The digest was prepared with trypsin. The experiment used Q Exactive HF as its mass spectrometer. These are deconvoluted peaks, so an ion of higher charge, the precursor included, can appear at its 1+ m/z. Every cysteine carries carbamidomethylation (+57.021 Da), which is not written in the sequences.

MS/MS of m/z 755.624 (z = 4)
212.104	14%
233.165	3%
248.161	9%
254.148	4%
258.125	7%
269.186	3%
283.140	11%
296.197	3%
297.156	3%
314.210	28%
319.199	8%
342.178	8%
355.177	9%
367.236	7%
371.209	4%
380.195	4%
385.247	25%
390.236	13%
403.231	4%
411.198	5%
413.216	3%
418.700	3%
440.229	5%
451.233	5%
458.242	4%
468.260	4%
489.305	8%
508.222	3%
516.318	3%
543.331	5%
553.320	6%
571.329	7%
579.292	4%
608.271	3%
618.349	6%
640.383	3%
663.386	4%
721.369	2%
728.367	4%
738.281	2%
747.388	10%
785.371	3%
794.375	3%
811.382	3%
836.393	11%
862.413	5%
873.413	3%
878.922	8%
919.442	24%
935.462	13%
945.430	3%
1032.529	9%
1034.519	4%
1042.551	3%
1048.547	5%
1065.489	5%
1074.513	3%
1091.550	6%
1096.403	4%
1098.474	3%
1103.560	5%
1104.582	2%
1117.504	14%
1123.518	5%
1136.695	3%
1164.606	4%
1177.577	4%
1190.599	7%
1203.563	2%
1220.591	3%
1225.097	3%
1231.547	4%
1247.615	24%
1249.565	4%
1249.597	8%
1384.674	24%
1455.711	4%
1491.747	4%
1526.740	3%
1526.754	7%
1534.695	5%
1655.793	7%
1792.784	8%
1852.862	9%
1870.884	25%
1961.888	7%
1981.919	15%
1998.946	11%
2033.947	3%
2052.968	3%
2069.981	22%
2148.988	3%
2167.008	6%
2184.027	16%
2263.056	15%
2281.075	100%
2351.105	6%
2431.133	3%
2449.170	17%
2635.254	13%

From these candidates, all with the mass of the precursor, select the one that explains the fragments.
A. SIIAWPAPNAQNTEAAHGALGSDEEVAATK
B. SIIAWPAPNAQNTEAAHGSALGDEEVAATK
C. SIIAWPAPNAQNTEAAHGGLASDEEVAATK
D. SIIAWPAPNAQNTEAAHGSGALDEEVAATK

SIIAWPAPNAQNTEAAHGSALGDEEVAATK, candidate B. Tally of matched b and y ions: 26 for A, 29 for B, 26 for C and 27 for D.

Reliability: almost certain, 99%
Assignments:
- 2281.075: y23
- 314.210: b3
- 1870.884: y19
- 385.247: b4
- 1384.674: y14
- 919.442: y9
- 1247.615: y13
- 2069.981: y21
- 2449.170: y25
- 2184.027: y22
- 2263.056: y23-18
- 1981.919: y20-17
- 212.104: int(PN)
- 390.236: y4
- 2635.254: y26
- 1998.946: y20
- 283.140: int(APN)
- 747.388: y7
- 1852.862: y19-18
- 355.177: int(AWP)
- 1032.529: y10
- 248.161: y2
- 319.199: y3
- 489.305: y5
- 878.922: y18^2
- 258.125: int(AW)
- 1655.793: y17
- 367.236: b4-18
- 1190.599: y12
- 571.329: b5
- 618.349: y6
- 2167.008: y22-17
- 553.320: b5-18
- 451.233: int(PAPNA)
- 543.331: a5
- 411.198: int(PNAQ)
- 1103.560: y11
- 862.413: y8
- 579.292: int(PAPNAQ)
- 468.260: int(IAWP)
- 380.195: int(PAPN)
- 371.209: int(IAW)
- 1455.711: y15
- 728.367: y15^2
- 296.197: b3-18
- 1225.097: y25^2
- 1526.740: y16
- 2052.968: y21-17